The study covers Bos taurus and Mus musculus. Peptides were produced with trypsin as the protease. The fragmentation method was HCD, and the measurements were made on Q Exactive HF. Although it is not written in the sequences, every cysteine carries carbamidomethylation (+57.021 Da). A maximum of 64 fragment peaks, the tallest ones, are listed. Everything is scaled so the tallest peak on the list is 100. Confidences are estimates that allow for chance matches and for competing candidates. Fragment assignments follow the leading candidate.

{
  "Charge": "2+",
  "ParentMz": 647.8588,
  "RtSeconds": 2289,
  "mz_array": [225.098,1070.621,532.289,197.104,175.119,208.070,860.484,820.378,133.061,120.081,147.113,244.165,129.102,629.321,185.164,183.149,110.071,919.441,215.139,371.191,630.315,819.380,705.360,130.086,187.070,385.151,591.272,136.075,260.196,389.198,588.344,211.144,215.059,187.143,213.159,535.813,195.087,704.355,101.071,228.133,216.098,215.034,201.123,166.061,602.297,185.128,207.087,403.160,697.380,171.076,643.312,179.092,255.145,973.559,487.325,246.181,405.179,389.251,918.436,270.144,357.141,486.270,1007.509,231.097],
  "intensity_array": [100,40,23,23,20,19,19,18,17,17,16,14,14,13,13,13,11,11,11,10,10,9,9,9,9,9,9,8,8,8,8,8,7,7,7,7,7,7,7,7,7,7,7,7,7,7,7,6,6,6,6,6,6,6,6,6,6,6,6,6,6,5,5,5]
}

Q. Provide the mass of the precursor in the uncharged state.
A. The calculation (m/z − 1.00728) × 2 returns 1293.703 Da.

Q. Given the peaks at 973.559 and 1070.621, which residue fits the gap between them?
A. With a residue mass of 97.053, proline (P) matches the gap of 97.062.

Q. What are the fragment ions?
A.
101.071 → imm. Q
110.071 → imm. H
129.102 → y(1)-H2O
130.086 → y(1)-NH3
147.113 → y(1)
197.104 → a(2)
207.087 → b(2)-H2O
225.098 → b(2)
246.181 → y(2)
487.325 → y(4)
535.813 → y(10) 2+
860.484 → y(8)
973.559 → y(9)
1070.621 → y(10)

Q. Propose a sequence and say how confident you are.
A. SHPLSASQIQVK
ID confidence: 0.99

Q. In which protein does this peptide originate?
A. Spectrin alpha chain, non-erythrocytic 1 (Sptan1, P16546, Mus musculus), residues 324 to 335.

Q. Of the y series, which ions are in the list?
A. y1, y2, y4, y8, y9 and y10.

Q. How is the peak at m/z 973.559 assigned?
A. mz=973.559; ion=y(9); description=the last 9 residues (LSASQIQVK), charge 1+

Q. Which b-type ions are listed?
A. b2.